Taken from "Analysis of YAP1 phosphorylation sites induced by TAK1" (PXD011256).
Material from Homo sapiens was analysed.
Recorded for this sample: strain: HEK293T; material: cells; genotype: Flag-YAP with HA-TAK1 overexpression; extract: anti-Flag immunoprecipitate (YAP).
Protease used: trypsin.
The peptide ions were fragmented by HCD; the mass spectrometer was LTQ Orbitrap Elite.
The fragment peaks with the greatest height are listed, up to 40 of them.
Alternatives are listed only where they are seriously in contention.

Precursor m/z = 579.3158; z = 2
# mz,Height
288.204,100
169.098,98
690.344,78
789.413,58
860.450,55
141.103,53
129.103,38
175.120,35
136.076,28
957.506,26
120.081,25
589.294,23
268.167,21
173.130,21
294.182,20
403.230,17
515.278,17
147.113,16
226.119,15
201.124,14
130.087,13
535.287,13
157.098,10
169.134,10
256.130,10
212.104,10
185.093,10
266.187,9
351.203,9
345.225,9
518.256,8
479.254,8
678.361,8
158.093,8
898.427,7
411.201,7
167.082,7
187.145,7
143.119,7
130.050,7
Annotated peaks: y1+ at 175.12 | y2+ at 288.20 | y3+ at 403.23 | y4+ at 518.26 | y5+ at 589.29 | y6+ at 690.34 | y7+ at 789.41 | y8+ at 860.45 | y9+ at 957.51 | y9++ at 479.25 | b2+ at 201.12 | y1-NH3+ at 158.09 | b4-H2O+ at 351.20 | a2+ at 173.13 | PA-CO internal at 141.10 | SP-CO internal at 157.10 | SP-H2O internal at 167.08 | PA internal at 169.10 | SP internal at 185.09 | SPA internal at 256.13 | PAV internal at 268.17
Assignment: LSPAVTADDLR
Conf.: 0.99
Alternatives: none in contention
Modified residues: none | Monoisotopic mass: 1156.6088 Da | Mass error: +7.1 ppm | Share of listed intensity explained: 71% | Species: Homo sapiens | Residues the ladder does not order: L1-S2